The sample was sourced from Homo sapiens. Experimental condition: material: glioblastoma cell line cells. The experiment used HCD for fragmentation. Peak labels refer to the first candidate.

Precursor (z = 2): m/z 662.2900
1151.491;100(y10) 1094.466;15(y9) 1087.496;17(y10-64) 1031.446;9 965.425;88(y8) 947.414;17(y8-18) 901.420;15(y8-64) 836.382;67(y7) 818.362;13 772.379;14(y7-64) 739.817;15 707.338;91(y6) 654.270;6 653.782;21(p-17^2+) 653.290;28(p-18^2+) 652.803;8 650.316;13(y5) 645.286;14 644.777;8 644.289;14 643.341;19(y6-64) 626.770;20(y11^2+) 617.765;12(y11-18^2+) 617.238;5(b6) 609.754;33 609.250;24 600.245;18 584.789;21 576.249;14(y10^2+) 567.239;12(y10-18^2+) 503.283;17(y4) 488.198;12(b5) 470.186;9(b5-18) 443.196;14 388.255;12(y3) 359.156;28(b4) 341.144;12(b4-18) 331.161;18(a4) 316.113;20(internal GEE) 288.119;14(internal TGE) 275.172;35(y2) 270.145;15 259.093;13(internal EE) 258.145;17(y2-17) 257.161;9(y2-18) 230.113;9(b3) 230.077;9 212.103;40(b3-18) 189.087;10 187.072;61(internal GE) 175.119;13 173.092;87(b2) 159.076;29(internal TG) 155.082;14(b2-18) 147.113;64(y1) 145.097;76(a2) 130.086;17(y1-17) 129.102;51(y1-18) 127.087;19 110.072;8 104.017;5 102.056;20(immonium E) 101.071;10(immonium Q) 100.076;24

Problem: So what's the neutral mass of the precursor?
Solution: The calculation (m/z − 1.00728) × 2 returns 1322.565 Da.

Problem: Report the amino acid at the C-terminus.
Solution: Lysine, K.

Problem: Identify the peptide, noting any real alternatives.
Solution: ATGEEEGM[+15.9949]DIQK, probability 99%

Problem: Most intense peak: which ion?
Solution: The ion y10 accounts for m/z 1151.491: the last 10 residues (GEEEGMDIQK), charge 1+.

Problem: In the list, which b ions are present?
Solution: b2, b3, b4, b5 and b6.